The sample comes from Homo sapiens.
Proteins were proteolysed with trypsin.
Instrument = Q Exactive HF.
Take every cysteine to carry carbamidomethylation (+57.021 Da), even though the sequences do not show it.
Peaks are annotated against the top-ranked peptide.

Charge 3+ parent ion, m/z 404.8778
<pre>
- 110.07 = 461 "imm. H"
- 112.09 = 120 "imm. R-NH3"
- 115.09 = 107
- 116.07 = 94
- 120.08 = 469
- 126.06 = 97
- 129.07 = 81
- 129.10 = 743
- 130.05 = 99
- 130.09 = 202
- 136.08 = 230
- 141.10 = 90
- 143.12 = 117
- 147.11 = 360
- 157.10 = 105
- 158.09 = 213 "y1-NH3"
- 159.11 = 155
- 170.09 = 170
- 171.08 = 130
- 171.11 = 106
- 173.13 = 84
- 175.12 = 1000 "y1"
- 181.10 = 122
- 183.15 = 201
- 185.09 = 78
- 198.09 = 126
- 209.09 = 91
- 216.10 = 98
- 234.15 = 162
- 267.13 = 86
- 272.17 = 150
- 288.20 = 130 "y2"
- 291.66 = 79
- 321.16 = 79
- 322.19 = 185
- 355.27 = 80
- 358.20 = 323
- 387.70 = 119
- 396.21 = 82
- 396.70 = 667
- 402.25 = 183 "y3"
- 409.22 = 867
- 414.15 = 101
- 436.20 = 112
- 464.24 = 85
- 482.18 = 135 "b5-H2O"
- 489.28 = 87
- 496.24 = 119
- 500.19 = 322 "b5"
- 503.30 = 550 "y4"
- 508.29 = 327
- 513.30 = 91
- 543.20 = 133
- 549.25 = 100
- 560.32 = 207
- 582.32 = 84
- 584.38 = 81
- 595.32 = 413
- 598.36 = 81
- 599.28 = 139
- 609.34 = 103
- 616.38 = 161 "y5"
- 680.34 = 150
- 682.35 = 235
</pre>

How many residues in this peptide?
11 residues long.

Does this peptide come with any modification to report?
Yep: oxidation on M1.

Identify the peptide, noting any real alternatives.
M(ox)GHSAPLTNIR, probability 0.99

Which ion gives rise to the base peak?
Ion: y1. m/z: 175.12. Corresponds to the last residue (R), charge 1+.